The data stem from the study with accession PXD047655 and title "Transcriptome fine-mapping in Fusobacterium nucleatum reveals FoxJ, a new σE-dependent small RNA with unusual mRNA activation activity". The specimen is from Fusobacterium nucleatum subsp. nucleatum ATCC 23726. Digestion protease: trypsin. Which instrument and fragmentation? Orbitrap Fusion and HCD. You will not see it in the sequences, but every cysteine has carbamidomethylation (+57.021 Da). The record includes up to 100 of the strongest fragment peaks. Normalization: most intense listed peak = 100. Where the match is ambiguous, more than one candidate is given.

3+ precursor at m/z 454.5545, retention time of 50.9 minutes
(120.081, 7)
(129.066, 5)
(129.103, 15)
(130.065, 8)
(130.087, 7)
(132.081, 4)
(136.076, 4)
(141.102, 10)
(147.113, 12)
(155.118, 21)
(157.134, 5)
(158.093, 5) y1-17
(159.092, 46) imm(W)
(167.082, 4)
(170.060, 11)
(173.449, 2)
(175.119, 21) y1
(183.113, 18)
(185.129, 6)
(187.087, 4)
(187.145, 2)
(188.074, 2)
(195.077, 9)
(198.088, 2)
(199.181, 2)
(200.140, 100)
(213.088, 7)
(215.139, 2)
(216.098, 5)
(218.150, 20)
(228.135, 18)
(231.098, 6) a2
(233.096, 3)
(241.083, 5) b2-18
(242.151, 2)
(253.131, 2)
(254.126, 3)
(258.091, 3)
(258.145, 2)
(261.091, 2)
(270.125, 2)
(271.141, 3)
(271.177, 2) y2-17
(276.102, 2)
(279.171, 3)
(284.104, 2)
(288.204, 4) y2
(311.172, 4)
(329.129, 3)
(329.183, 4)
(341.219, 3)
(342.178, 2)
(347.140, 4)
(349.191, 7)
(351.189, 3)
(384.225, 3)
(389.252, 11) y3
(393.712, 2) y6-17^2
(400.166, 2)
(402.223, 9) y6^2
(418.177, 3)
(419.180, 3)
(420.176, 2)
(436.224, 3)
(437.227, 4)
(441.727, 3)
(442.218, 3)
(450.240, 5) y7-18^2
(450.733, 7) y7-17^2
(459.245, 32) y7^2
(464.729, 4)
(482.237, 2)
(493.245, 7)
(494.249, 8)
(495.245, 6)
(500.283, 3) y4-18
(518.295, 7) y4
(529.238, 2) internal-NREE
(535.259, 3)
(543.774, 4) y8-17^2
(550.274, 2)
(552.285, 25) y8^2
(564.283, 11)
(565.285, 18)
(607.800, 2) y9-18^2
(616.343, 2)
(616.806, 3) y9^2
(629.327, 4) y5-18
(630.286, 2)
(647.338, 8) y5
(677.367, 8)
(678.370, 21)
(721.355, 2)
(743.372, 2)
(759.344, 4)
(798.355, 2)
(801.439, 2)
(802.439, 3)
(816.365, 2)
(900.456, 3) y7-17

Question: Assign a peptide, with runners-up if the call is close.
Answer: EEWNREETLR (99%)

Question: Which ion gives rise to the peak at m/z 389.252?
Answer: Ion y3 is the peak at m/z 389.252: the last 3 residues (TLR), charge 1+.

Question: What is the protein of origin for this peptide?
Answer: Cysteine desulfurase (nifS, D5RE20), residues 258 to 267.